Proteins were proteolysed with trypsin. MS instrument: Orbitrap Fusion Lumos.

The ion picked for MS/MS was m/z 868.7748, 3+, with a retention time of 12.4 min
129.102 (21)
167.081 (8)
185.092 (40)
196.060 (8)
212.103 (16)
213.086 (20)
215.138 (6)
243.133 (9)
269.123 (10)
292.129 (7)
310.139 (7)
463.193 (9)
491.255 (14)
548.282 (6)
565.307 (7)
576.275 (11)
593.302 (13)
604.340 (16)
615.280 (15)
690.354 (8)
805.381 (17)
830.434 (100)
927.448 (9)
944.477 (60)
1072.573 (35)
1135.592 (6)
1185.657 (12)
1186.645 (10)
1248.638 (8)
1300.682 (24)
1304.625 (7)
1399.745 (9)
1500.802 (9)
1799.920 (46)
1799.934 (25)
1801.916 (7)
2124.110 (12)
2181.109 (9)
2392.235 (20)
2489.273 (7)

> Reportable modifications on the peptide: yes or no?
No, none to report.

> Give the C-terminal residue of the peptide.
Arginine (R).

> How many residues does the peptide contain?
Its length is 24 residues.

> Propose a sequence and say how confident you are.
DPPNGPNLPMATVDIKNPEITTNR
ID confidence: high

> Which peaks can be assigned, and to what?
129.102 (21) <?>
167.081 (8) <?>
185.092 (40) <a2>
196.060 (8) <?>
212.103 (16) <internal PN>
213.086 (20) <b2>
215.138 (6) <internal IT>
243.133 (9) <internal EI>
269.123 (10) <internal PNG>
292.129 (7) <b3-H2O>
310.139 (7) <b3>
463.193 (9) <b5-H2O>
491.255 (14) <y4>
548.282 (6) <?>
565.307 (7) <?>
576.275 (11) <?>
593.302 (13) <internal PNGPNL>
604.340 (16) <y5>
615.280 (15) <internal PMATVD>
690.354 (8) <?>
805.381 (17) <b8>
830.434 (100) <y7>
927.448 (9) <y8-NH3>
944.477 (60) <y8>
1072.573 (35) <y9>
1135.592 (6) <?>
1185.657 (12) <y10>
1186.645 (10) <?>
1248.638 (8) <?>
1300.682 (24) <y11>
1304.625 (7) <b13>
1399.745 (9) <y12>
1500.802 (9) <y13>
1799.920 (46) <?>
1799.934 (25) <y16>
1801.916 (7) <?>
2124.110 (12) <y19>
2181.109 (9) <y20>
2392.235 (20) <y22>
2489.273 (7) <y23>